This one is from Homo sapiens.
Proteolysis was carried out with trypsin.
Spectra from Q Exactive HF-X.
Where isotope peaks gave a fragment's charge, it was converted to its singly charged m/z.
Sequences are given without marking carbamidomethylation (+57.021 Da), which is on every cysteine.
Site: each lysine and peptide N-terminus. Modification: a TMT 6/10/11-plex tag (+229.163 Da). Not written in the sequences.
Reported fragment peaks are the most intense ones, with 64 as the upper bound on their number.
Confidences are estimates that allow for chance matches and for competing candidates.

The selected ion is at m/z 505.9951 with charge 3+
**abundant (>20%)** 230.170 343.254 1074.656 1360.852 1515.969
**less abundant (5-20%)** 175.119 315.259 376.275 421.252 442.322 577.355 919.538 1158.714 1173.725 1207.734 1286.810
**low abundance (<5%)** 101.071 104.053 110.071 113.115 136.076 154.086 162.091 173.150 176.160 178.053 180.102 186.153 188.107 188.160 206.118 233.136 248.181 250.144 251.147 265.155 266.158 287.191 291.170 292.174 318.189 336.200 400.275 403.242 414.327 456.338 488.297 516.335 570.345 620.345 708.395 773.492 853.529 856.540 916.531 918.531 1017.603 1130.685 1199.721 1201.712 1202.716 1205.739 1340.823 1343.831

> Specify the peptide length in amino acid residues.
Peptide length = 7 residues.

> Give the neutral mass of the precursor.
M = (m/z − 1.00728) × 3 = 1514.963 Da.

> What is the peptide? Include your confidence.
LVPKDEK
Posterior probability: 0.85

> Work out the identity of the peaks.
[(230.170, "tag ion"), (315.259, "a1"), (343.254, "b1"), (376.275, "y1"), (414.327, "a2"), (442.322, "b2"), (570.345, "internal PKD"), (620.345, "y3"), (1074.656, "y5"), (1173.725, "y6"), (1515.969, "precursor")]

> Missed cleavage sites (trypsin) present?
The missed-cleavage count is 1, with no cut after K4.

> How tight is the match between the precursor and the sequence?
The theoretical m/z is 505.9953, which gives an error of -0.4 ppm.